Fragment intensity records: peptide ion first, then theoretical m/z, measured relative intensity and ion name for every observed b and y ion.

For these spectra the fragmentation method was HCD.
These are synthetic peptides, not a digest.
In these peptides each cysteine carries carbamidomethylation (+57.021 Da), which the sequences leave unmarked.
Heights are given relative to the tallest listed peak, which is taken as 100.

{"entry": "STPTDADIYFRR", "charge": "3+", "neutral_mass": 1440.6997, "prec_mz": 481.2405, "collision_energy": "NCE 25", "ions": [[175.119, 1, "y(1)"], [189.087, 12, "b(2)"], [321.180, 1, "y(4)^2"], [331.220, 1, "y(2)"], [377.722, 8, "y(5)^2"], [435.235, 1, "y(6)^2"], [470.754, 6, "y(7)^2"], [478.288, 1, "y(3)"], [528.267, 9, "y(8)^2"], [578.791, 18, "y(9)^2"], [627.317, 100, "y(10)^2"], [634.301, 1, "b(11)^2"], [641.352, 1, "y(4)"], [677.841, 1, "y(11)^2"], [754.436, 1, "y(5)"], [869.463, 1, "y(6)"], [940.500, 1, "y(7)"], [1055.527, 1, "y(8)"], [1156.575, 1, "y(9)"]]}

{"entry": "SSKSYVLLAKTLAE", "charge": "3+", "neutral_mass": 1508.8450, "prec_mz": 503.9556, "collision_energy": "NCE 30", "ions": [[148.060, 60, "y(1)"], [219.098, 22, "y(2)"], [303.166, 5, "b(3)"], [326.669, 5, "b(6)^2"], [373.226, 8, "y(7)^2"], [383.211, 3, "b(7)^2"], [390.198, 6, "b(4)"], [553.262, 30, "b(5)"], [561.324, 28, "y(5)"], [589.843, 10, "b(11)^2"], [632.361, 100, "y(6)"], [646.385, 6, "b(12)^2"], [652.330, 89, "b(6)"], [681.903, 5, "b(13)^2"], [745.445, 56, "y(7)"], [765.414, 53, "b(7)"], [858.529, 14, "y(8)"], [878.498, 6, "b(8)"], [949.535, 5, "b(9)"]]}

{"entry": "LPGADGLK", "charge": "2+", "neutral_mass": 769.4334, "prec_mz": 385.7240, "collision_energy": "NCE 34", "ions": [[147.113, 23, "y(1)"], [211.144, 5, "b(2)"], [260.197, 3, "y(2)"], [317.218, 19, "y(3)"], [329.182, 100, "y(7)^2"], [432.245, 5, "y(4)"], [503.282, 6, "y(5)"], [511.251, 5, "b(6)"], [560.304, 56, "y(6)"], [657.357, 39, "y(7)"]]}

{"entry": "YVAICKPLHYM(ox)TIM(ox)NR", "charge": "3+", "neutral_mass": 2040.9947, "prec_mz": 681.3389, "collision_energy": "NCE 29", "ions": [[175.119, 21, "y(1)"], [263.139, 61, "b(2)"], [334.176, 42, "b(3)"], [650.329, 12, "y(5)"], [654.315, 40, "y(10)^2"], [718.363, 21, "y(11)^2"], [798.378, 46, "y(12)^2"], [854.920, 31, "y(13)^2"], [890.439, 100, "y(14)^2"], [939.973, 10, "y(15)^2"], [960.428, 19, "y(7)"], [1307.624, 16, "y(10)"]]}

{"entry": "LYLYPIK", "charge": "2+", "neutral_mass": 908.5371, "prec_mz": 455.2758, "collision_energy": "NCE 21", "ions": [[147.113, 7, "y(1)"], [277.155, 43, "b(2)"], [357.250, 17, "y(3)"], [390.239, 7, "b(3)"], [398.734, 3, "y(6)^2"], [520.313, 21, "y(4)"], [633.397, 100, "y(5)"], [796.460, 33, "y(6)"]]}

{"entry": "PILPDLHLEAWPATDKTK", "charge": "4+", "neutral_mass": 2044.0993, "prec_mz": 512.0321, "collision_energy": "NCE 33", "ions": [[147.113, 12, "y(1)"], [211.144, 94, "b(2)"], [248.160, 12, "y(2)"], [296.669, 4, "y(5)^2"], [324.228, 49, "b(3)"], [376.255, 22, "y(3)"], [380.714, 90, "y(7)^2"], [393.729, 23, "b(7)^2"], [450.271, 8, "b(8)^2"], [491.282, 23, "y(4)"], [503.940, 3, "y(13)^3"], [514.792, 46, "b(9)^2"], [536.308, 23, "b(5)"], [550.311, 90, "b(10)^2"], [574.633, 6, "y(15)^3"], [592.330, 100, "y(5)"], [643.351, 16, "b(11)^2"], [649.392, 5, "b(6)"], [663.367, 67, "y(6)"], [760.420, 81, "y(7)"], [786.451, 5, "b(7)"], [861.446, 14, "y(15)^2"], [946.499, 6, "y(8)"], [1017.536, 3, "y(9)"], [1099.615, 24, "b(10)"]]}

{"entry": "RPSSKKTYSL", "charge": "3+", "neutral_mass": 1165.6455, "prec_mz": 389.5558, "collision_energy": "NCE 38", "ions": [[132.102, 100, "y(1)"], [219.134, 27, "y(2)"], [254.161, 44, "b(2)"], [341.193, 16, "b(3)"], [342.711, 22, "b(6)^2"], [428.225, 31, "b(4)"], [556.320, 33, "b(5)"], [684.415, 21, "b(6)"]]}

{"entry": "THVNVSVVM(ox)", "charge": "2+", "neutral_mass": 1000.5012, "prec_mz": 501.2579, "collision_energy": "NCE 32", "ions": [[166.053, 100, "y(1)"], [239.114, 23, "b(2)"], [265.122, 42, "y(2)"], [319.666, 2, "b(6)^2"], [338.182, 20, "b(3)"], [364.190, 1, "y(3)"], [418.735, 1, "b(8)^2"], [452.225, 16, "b(4)"], [551.294, 23, "b(5)"], [638.326, 20, "b(6)"], [737.394, 18, "b(7)"], [836.462, 7, "b(8)"]]}

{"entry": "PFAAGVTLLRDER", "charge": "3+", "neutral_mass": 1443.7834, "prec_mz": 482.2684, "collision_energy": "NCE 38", "ions": [[175.119, 32, "y(1)"], [245.128, 17, "b(2)"], [304.162, 100, "y(2)"], [316.166, 6, "b(3)"], [344.690, 1, "y(5)^2"], [387.203, 1, "b(4)"], [401.233, 2, "y(6)^2"], [419.188, 5, "y(3)"], [444.224, 1, "b(5)"], [451.756, 2, "y(7)^2"], [501.291, 1, "y(8)^2"], [529.801, 6, "y(9)^2"], [543.293, 1, "b(6)"], [565.320, 11, "y(10)^2"], [575.290, 1, "y(4)"], [600.838, 20, "y(11)^2"], [674.373, 14, "y(12)^2"], [688.374, 1, "y(5)"], [801.458, 1, "y(6)"], [902.505, 3, "y(7)"]]}

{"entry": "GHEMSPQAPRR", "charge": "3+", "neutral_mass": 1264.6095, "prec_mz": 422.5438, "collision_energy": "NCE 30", "ions": [[175.119, 10, "y(1)"], [195.088, 55, "b(2)"], [214.640, 2, "y(3)^2"], [250.159, 1, "y(4)^2"], [314.188, 1, "y(5)^2"], [320.131, 1, "b(6)^2"], [324.130, 11, "b(3)"], [362.714, 23, "y(6)^2"], [406.230, 21, "y(7)^2"], [428.273, 6, "y(3)"], [455.171, 1, "b(4)"], [471.751, 49, "y(8)^2"], [499.310, 3, "y(4)"], [536.272, 100, "y(9)^2"], [542.203, 5, "b(5)"], [627.369, 2, "y(5)"], [639.255, 1, "b(6)"], [724.421, 4, "y(6)"], [767.314, 1, "b(7)"], [811.453, 2, "y(7)"]]}

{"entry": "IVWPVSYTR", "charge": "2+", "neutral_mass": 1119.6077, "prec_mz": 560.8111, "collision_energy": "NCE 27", "ions": [[175.119, 1, "y(1)"], [213.160, 22, "b(2)"], [276.167, 1, "y(2)"], [313.169, 1, "y(5)^2"], [361.695, 20, "y(6)^2"], [399.239, 7, "b(3)"], [439.230, 2, "y(3)"], [454.735, 68, "y(7)^2"], [496.292, 1, "b(4)"], [504.269, 1, "y(8)^2"], [526.262, 9, "y(4)"], [595.360, 1, "b(5)"], [625.330, 8, "y(5)"], [722.383, 100, "y(6)"], [908.462, 35, "y(7)"], [1007.531, 2, "y(8)"]]}

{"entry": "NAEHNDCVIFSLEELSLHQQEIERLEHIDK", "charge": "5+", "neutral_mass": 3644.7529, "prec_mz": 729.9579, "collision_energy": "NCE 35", "ions": [[147.113, 43, "y(1)"], [186.087, 13, "b(2)"], [262.140, 55, "y(2)"], [341.133, 7, "b(6)^2"], [375.224, 34, "y(3)"], [421.148, 9, "b(7)^2"], [452.189, 25, "b(4)"], [470.683, 7, "b(8)^2"], [512.283, 29, "y(4)"], [566.232, 16, "b(5)"], [641.325, 17, "y(5)"], [641.344, 17, "y(10)^2"], [663.357, 9, "y(16)^3"], [681.259, 34, "b(6)"], [705.373, 9, "y(11)^2"], [706.371, 7, "y(17)^3"], [749.385, 13, "y(18)^3"], [754.409, 7, "y(6)"], [769.402, 17, "y(12)^2"], [837.932, 42, "y(13)^2"], [841.289, 100, "b(7)"], [894.474, 20, "y(14)^2"], [910.510, 12, "y(7)"], [937.990, 46, "y(15)^2"], [940.358, 94, "b(8)"], [994.532, 24, "y(16)^2"], [1027.517, 10, "y(25)^3"], [1053.442, 19, "b(9)"], [1059.053, 13, "y(17)^2"], [1123.574, 15, "y(18)^2"], [1152.637, 7, "y(9)"], [1281.680, 8, "y(10)"], [1409.738, 10, "y(11)"], [1537.797, 14, "y(12)"]]}

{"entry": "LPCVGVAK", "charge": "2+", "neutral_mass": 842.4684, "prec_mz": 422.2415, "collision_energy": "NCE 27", "ions": [[147.113, 7, "y(1)"], [211.144, 4, "b(2)"], [218.150, 3, "y(2)"], [317.173, 2, "y(6)^2"], [317.218, 1, "y(3)"], [365.699, 100, "y(7)^2"], [371.175, 1, "b(3)"], [374.240, 4, "y(4)"], [470.243, 1, "b(4)"], [473.308, 5, "y(5)"], [527.265, 1, "b(5)"], [626.333, 1, "b(6)"], [633.339, 17, "y(6)"], [697.370, 1, "b(7)"], [730.392, 22, "y(7)"]]}

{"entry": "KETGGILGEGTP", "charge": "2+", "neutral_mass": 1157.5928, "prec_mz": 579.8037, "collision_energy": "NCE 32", "ions": [[116.071, 100, "y(1)"], [217.118, 6, "y(2)"], [258.145, 3, "b(2)"], [274.140, 1, "y(3)"], [350.205, 1, "b(7)^2"], [359.193, 2, "b(3)"], [378.716, 2, "b(8)^2"], [416.214, 1, "b(4)"], [443.237, 2, "b(9)^2"], [460.204, 1, "y(5)"], [471.748, 2, "b(10)^2"], [473.235, 2, "b(5)"], [522.272, 3, "b(11)^2"], [573.288, 1, "y(6)"], [586.320, 13, "b(6)"], [699.404, 14, "b(7)"], [756.425, 7, "b(8)"], [885.468, 9, "b(9)"], [942.489, 11, "b(10)"], [1043.537, 16, "b(11)"]]}